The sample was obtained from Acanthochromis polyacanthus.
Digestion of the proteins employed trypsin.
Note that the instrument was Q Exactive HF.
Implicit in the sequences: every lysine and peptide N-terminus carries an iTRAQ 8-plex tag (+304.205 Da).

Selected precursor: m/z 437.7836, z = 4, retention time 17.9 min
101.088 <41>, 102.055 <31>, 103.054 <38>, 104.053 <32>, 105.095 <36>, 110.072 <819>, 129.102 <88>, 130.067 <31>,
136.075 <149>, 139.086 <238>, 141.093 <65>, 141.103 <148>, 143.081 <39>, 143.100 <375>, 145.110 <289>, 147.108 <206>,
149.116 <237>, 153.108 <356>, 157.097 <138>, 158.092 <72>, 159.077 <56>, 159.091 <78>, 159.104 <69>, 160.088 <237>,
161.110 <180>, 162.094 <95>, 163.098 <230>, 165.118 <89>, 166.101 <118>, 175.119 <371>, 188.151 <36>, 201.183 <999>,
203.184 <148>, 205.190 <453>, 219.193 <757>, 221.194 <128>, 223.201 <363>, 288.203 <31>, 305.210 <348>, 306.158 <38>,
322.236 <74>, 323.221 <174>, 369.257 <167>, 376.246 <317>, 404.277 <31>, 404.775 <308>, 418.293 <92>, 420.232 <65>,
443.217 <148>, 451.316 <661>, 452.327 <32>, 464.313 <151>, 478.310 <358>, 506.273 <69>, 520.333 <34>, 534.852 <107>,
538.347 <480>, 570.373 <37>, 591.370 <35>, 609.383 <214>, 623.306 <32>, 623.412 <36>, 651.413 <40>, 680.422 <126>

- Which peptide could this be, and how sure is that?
  KAFLAASK
Est. probability: 0.99

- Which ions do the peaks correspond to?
  451.316: y(1)
538.347: y(2)
609.383: y(3)
680.422: y(4)
369.257: b(1)²⁺
404.775: b(2)²⁺
478.310: b(3)²⁺
534.852: b(4)²⁺
570.373: b(5)²⁺
520.333: y(2)-H2O
591.370: y(3)-H2O
305.210: cleaved tag

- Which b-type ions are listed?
  b1, b2, b3, b4 and b5.

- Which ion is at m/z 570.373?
  It is b(5)²⁺ at m/z 570.373: the first 5 residues (KAFLA), charge 2+.

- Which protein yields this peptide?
  Dehydrogenase/reductase 12-like a (A0A3Q1EZH8), residues 20 to 27.